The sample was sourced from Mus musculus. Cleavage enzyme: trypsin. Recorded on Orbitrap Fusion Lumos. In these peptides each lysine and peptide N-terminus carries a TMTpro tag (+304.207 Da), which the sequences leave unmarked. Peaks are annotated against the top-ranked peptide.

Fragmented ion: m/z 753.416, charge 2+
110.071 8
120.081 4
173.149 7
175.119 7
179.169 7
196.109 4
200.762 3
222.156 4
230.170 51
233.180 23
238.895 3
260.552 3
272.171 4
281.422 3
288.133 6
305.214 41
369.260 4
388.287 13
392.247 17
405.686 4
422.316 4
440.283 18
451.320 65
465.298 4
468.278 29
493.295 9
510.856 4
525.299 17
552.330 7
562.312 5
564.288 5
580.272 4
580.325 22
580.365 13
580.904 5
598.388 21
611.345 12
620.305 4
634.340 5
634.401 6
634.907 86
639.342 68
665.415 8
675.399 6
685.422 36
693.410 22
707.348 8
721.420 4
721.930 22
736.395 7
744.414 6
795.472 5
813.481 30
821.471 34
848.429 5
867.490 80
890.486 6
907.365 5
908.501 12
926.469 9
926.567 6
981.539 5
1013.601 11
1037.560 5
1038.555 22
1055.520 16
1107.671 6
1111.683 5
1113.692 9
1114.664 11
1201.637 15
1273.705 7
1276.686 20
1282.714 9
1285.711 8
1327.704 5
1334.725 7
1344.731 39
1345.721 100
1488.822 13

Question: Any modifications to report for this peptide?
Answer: Yes (oxidation to kynurenine on W5).

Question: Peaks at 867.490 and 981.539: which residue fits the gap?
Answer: Gap 114.049: asparagine (N), residue mass 114.043.

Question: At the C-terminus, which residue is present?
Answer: K (lysine).

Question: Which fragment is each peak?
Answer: 451.320 = y1 +K, 580.365 = y2 +E, 867.490 = y4 +PW[Trp->Kynurenin], 981.539 = y5 +N, 1038.555 = y6 +G, 468.278 = b1 +Y, 525.299 = b2 +G, 639.342 = b3 +N, 736.395 = b4 +P, 926.469 = b5 +W[Trp->Kynurenin], 1055.520 = b6 +E, 440.283 = a1, 611.345 = a3, 744.414 = prec-H2O++, 305.214 = intact tag

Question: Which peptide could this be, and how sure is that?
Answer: YGNPW[Trp->Kynurenin]EK
Probability: 90%
Not ruled out: n/a

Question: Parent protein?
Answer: Glycogen phosphorylase, muscle form (Pygm, Q9WUB3), residues 186 to 192 (shared; other genes: 2).